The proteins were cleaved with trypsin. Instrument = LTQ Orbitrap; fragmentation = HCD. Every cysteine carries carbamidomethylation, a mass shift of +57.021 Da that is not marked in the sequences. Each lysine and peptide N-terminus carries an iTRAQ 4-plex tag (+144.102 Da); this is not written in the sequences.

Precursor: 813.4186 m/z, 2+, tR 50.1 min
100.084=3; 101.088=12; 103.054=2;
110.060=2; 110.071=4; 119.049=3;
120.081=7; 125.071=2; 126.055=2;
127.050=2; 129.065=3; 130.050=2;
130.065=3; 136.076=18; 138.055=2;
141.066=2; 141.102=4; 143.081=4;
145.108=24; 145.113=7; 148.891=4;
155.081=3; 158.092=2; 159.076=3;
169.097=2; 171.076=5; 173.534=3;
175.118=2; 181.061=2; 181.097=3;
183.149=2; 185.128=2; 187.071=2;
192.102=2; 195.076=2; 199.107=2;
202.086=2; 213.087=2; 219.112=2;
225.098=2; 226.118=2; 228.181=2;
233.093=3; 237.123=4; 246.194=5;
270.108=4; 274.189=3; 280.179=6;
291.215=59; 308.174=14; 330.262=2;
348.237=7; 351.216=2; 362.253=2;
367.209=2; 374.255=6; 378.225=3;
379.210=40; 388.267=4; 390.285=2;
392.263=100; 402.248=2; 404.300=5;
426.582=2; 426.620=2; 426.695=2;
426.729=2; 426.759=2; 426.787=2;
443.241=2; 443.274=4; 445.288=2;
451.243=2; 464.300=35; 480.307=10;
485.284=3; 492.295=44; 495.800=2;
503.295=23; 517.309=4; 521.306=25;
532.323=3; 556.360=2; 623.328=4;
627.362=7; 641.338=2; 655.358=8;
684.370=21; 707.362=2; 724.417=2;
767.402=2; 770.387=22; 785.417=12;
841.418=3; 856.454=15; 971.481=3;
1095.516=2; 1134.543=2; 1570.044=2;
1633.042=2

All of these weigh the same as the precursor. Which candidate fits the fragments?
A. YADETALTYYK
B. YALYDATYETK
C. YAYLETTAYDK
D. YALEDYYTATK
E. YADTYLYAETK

It is B, YALYDATYETK. Count of matched b and y ions: 3 for A, 14 for B, 5 for C, 6 for D and 5 for E.

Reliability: near certain, 99%
Assignments: imm(Y) at 136.076 | whole tag at 145.108 | internal-DA-CO at 159.076 | internal-AL at 185.128 | internal-DA at 187.071 | y1-NH3 at 274.189 | a1 at 280.179 | y1 at 291.215 | b1 at 308.174 | a2 at 351.216 | y2-H2O at 374.255 | b2 at 379.210 | y2 at 392.263 | a3 at 464.300 | b3 at 492.295 | y3-H2O at 503.295 | y3 at 521.306 | a4 at 627.362 | b4 at 655.358 | y4 at 684.370 | y5-H2O at 767.402 | b5 at 770.387 | y5 at 785.417 | b6 at 841.418 | y6 at 856.454 | y7 at 971.481 | y8 at 1134.543